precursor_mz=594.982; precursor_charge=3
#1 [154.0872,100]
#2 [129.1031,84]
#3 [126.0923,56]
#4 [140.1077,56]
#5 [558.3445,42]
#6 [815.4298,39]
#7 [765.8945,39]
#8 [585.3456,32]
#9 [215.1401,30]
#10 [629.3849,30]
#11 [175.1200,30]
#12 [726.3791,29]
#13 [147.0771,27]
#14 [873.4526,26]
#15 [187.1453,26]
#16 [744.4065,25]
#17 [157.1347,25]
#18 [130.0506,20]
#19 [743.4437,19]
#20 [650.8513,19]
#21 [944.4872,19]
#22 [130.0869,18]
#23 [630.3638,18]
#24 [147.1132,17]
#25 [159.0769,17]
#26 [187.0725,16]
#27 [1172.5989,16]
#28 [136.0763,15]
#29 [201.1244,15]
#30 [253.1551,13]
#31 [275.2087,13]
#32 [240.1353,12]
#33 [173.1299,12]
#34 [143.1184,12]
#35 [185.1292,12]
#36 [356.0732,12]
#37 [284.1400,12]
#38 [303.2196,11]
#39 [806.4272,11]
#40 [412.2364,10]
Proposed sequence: not identified

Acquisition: The sample analysed here came from Homo sapiens. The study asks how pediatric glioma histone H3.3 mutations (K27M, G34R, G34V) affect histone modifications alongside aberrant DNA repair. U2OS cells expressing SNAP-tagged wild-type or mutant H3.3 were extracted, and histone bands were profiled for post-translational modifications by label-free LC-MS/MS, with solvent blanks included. The sample: strain: U2OS; material: cells (histone gel bands from total extract). Enzymatic digestion was performed using trypsin. The instrument was Q Exactive HF, and the fragmentation method was HCD.